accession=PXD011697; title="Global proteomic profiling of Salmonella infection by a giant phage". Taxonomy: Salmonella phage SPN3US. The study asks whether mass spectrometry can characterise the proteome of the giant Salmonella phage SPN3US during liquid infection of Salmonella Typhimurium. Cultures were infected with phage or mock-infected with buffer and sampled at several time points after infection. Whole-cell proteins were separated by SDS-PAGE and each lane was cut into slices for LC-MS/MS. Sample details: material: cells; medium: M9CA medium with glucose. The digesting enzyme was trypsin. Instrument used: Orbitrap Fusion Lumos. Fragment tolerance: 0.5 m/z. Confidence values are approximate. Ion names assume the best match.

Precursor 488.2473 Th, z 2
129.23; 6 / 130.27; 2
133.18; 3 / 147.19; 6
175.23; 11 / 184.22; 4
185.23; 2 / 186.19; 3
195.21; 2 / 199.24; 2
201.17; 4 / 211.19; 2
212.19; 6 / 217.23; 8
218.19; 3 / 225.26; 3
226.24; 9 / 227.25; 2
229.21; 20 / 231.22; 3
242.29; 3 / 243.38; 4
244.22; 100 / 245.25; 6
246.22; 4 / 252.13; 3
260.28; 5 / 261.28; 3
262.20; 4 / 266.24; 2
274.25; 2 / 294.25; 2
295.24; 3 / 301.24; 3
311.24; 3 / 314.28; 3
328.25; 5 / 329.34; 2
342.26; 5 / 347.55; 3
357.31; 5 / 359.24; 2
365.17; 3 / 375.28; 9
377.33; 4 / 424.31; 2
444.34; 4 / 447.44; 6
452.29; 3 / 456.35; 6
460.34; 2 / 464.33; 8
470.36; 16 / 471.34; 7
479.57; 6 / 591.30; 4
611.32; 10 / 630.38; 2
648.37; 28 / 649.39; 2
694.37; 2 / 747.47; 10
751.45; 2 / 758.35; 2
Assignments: y1 at 175.23, a2 at 201.17, b2-H2O at 211.19, b2-NH3 at 212.19, b2 at 229.21, y2 at 274.25, b3-NH3 at 311.24, b3 at 328.25, y3 at 375.28, y5 at 591.30, y6-H2O at 630.38, y6 at 648.37, y6 13C at 649.39, y7 at 747.47
Putative peptide: NNVGTDTVR (0.99)
Modifications: none; Precursor error: +2.0 ppm; Bonds covered: 6 of 8; From protein: Putative GCN5-related N-acetyltransferase (SPN3US_0104, G5DEJ7); Protein's organism: Salmonella phage; Order taken from the database: T5-D6